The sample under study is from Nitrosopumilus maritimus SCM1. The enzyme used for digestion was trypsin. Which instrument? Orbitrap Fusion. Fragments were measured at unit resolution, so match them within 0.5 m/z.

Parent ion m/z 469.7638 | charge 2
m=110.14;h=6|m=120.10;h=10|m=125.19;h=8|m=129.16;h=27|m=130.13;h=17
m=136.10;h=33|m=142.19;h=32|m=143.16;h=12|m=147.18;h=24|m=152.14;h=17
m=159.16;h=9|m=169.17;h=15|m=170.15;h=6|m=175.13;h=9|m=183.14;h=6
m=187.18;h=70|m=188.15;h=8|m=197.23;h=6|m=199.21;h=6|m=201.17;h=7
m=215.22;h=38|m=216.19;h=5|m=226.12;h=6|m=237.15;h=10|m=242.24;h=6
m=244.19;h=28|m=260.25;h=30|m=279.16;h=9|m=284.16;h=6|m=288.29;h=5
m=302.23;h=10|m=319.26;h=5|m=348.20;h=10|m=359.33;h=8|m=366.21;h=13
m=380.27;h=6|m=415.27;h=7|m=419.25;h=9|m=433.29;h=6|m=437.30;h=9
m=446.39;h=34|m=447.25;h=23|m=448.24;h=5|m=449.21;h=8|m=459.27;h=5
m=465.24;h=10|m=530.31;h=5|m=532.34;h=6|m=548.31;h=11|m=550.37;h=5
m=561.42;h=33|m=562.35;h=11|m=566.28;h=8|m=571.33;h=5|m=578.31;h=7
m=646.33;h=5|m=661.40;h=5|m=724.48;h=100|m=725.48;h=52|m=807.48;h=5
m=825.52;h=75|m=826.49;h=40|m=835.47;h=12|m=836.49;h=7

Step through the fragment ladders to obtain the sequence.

Precursor m/z 469.7638 at 2+ works out to 937.513 Da neutral mass.

Beginning at water plus a proton (19.018), read the y ions from the C-terminus:
y1 147.18: +128.16 = K/Q
y2 260.25: +113.07 = L/I
y3 359.33: +99.08 = V
y4 446.39: +87.06 = S
y5 561.42: +115.03 = D
y6 724.48: +163.06 = Y
y7 825.52: +101.04 = T
From: last y ion; to: whole peptide (MH+); difference: 113.00 = L/I

Record: peptide LTYDSVIK, matched; mass 937.512 Da, calculated. The mass differences alone cannot distinguish L from I or K from Q.

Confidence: 99%
Fragment annotation: y1-H2O 129.16, imm(Y) 136.10, y1 147.18, a2 187.18, b2-H2O 197.23, b2 215.22, y2-H2O 242.24, y2 260.25, y3 359.33, y4 446.39, y5 561.42, b6-H2O 661.40, y6 724.48, y6+i 725.48, y7-H2O 807.48, y7 825.52, y7+i 826.49